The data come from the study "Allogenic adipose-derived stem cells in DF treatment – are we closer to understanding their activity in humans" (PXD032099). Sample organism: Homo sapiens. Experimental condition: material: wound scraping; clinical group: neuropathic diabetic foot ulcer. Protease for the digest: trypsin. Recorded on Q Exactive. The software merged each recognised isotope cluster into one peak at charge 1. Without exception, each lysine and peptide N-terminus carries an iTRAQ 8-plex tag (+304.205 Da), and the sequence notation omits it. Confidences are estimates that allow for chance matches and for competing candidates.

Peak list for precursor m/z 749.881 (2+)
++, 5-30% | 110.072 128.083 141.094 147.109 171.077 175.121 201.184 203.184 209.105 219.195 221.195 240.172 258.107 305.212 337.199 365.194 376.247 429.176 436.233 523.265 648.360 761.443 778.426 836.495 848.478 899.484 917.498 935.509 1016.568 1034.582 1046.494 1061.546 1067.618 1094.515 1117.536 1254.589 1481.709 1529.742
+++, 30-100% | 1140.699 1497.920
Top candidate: ATGGGLSSVGGGSST
Assignment confidence: 90%
Close rivals: n/a
Modified residues: only the fixed ones; Monoisotopic mass: 1497.7578 Da; Share of listed intensity explained: 24%; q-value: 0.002; Organism: Homo sapiens; Measured neutral mass: 1497.747 Da; Specificity: one end was not made by the enzyme
Annotation: b(8)-H2O 917.498 | b(6) 761.443 | b(1) 376.247 | b(5) 648.360 | b(8) 935.509 | b(9)-H2O 1016.568 | b(7) 848.478 | b(9) 1034.582 | tag ion 305.212